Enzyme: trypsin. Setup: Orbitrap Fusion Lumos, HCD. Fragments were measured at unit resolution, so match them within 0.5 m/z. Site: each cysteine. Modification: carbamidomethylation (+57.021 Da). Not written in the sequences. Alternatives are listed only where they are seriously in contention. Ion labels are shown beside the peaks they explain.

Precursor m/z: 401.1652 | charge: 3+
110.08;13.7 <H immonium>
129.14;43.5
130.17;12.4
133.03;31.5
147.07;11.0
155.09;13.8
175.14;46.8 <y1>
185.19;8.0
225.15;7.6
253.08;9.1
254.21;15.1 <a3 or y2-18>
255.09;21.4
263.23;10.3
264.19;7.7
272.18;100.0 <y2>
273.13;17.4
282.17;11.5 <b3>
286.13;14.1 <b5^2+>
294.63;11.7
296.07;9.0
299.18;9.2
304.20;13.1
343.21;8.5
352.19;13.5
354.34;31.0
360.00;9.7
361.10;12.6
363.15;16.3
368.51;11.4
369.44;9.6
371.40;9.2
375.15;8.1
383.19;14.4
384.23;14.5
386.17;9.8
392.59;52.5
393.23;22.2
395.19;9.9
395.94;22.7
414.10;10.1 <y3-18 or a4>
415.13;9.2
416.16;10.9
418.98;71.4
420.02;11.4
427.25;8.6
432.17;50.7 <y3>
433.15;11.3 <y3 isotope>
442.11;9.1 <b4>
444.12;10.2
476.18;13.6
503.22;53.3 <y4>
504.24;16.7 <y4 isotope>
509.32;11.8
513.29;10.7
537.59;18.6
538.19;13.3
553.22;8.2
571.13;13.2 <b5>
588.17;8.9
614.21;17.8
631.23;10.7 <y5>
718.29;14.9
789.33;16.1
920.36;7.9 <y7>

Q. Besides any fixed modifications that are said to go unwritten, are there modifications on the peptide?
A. None to report.

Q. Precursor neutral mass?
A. 1200.474 Da. Working: subtract the proton mass 1.00728 from the m/z, then multiply by 3.

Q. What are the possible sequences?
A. GSHCEQACPR, probability 99%